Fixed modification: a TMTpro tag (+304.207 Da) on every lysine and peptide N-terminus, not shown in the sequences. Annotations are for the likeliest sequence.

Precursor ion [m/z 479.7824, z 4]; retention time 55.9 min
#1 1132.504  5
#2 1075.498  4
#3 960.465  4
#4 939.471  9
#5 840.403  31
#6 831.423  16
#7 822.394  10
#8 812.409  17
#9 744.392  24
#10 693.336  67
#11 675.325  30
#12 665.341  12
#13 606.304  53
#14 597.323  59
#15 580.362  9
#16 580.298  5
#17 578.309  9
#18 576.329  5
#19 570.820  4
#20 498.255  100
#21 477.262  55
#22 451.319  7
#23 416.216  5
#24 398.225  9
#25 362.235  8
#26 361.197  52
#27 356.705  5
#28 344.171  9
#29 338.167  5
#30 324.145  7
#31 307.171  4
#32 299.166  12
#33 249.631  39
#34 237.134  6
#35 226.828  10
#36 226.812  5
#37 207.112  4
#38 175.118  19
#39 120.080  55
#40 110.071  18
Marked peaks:
- 451.319: y1
- 580.362: y2
- 362.235: b1
- 307.171: b3²⁺
- 356.705: b4²⁺
- 570.820: b8²⁺
- 398.225: b5-H2O²⁺
- 110.071: Imm-H
Candidate sequences:
#1 GHNVTVIDPVEK (fairly high)
Modified residues: only the fixed ones; Calculated mass: 1915.1024 Da; Mass error: -1.0 ppm; Explained intensity: 8%; Cleavages seen: 6 of 11
Further peaks fit a co-eluting peptide: GDESFVHWR (3+, m/z 479.58): y1 175.118, y2 361.197, b2 477.262, y3 498.255, y4 597.323, b3 606.304, b4 693.336, y5 744.392, y6 831.423, b5 840.403, b6 939.471, y7 960.465, y8 1075.498

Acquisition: The digestion used trypsin. Note that the instrument was Orbitrap Fusion Lumos.